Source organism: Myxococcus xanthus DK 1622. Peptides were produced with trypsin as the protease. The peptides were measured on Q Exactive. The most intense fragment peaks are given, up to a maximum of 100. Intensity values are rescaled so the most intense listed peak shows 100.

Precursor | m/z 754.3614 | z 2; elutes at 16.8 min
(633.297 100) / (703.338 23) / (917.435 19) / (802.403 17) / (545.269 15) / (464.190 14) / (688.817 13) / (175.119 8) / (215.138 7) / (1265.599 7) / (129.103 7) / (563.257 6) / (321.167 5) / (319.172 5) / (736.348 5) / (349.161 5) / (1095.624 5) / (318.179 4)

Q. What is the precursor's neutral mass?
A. 1506.708 Da [(m/z − 1.00728) × 2].

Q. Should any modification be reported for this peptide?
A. Modifications to report: none.

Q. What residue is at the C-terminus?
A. Residue: arginine (R).

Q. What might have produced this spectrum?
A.
1. LEPGGHDVSAPEGSR [firm, 99%]

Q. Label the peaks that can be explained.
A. y1 175.119 | a2 215.138 | y3 319.172 | int PGGH 349.161 | int PGGHD 464.190 | y5 545.269 | int PGGHDV 563.257 | y13^2+ 633.297 | y14-18^2+ 688.817 | y7 703.338 | y8 802.403 | y9 917.435 | y13 1265.599

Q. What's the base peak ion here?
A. mz=633.297; ion=y13^2+; description=the last 13 residues (PGGHDVSAPEGSR), charge 2+

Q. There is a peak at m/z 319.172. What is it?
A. At m/z 319.172 the ion is y3, which denotes the last 3 residues (GSR), charge 1+.